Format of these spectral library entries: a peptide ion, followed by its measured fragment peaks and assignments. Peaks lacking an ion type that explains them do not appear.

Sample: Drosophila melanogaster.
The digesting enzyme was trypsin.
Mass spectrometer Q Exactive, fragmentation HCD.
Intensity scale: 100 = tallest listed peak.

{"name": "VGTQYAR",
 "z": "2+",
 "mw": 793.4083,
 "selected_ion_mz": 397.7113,
 "productMz": [101.071, 112.087, 129.102, 136.076, 157.097, 158.092, 175.119, 230.112, 240.135, 246.156, 339.171, 392.191, 409.221, 520.253, 537.280, 638.322, 677.339, 695.346],
 "intensity": [30, 11, 53, 71, 18, 57, 100, 14, 18, 29, 21, 20, 65, 35, 28, 14, 34, 87],
 "assignment": ["immonium Q", "immonium R-17", "a2", "immonium Y", "b2", "y1-17", "y1", "internal TQ", "b3-18", "y2", "y6-18^2", "y3-17", "y3", "y4-17", "y4", "y5", "y6-18", "y6"]}
Certainty: high

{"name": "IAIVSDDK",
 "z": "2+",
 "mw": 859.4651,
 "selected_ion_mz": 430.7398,
 "productMz": [129.103, 130.087, 147.113, 157.134, 185.129, 244.130, 245.113, 262.141, 318.092, 377.168, 446.189, 464.200, 563.270, 676.349, 747.389],
 "intensity": [96, 52, 86, 84, 67, 17, 10, 100, 11, 23, 11, 66, 32, 14, 14],
 "assignment": ["y1-18", "y1-17", "y1", "a2", "b2", "y2-18", "y2-17", "y2", "internal SDD", "y3", "y4-18", "y4", "y5", "y6", "y7"]}
Certainty: high

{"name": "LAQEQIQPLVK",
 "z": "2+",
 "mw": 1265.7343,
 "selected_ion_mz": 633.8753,
 "productMz": [101.071, 102.055, 129.103, 130.086, 147.113, 157.134, 185.128, 246.181, 310.211, 313.187, 329.144, 339.202, 359.264, 370.205, 456.318, 567.354, 584.379, 697.461, 808.487, 825.519, 954.555, 1065.593],
 "intensity": [69, 8, 22, 20, 40, 41, 21, 34, 24, 11, 6, 8, 5, 7, 100, 29, 9, 6, 9, 7, 11, 7],
 "assignment": ["immonium Q", "immonium E", "y1-18", "y1-17", "y1", "a2", "b2", "y2", "internal PLV", "b3", "internal AQE", "internal IQP", "y3", "internal QIQ", "y4", "y5-17", "y5", "y6", "y7-17", "y7", "y8", "y9-17"]}
Certainty: high

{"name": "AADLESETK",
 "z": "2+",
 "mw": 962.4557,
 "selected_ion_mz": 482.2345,
 "productMz": [102.055, 115.087, 129.102, 130.086, 143.081, 147.113, 159.077, 187.071, 199.071, 201.123, 215.139, 217.082, 229.119, 230.150, 243.135, 248.160, 258.108, 318.129, 358.158, 359.195, 377.202, 464.235, 575.266, 593.276, 706.363, 821.385, 892.432],
 "intensity": [25, 100, 52, 36, 62, 37, 9, 8, 12, 56, 7, 16, 20, 14, 9, 56, 31, 8, 12, 17, 7, 43, 14, 24, 18, 23, 6],
 "assignment": ["immonium E", "a2", "y1-18", "y1-17", "b2", "y1", "internal AD-28", "internal AD", "internal ES-18", "internal DL-28", "internal LE-28", "internal ES", "internal DL", "y2-18", "internal LE", "y2", "b3", "internal SET", "internal DLE", "y3-18", "y3", "y4", "y5-18", "y5", "y6", "y7", "y8"]}
Certainty: high

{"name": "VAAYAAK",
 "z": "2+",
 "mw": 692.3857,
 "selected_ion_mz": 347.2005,
 "productMz": [101.108, 129.102, 130.087, 136.076, 143.118, 147.113, 171.113, 200.139, 201.123, 218.150, 289.187, 306.145, 377.181, 452.251, 523.287, 594.326],
 "intensity": [5, 90, 54, 69, 40, 100, 22, 5, 13, 32, 25, 49, 13, 13, 12, 17],
 "assignment": ["immonium K", "y1-18", "y1-17", "immonium Y", "a2", "y1", "b2", "y2-18", "y2-17", "y2", "y3", "internal AAY", "internal AAYA", "y4", "y5", "y6"]}
Certainty: high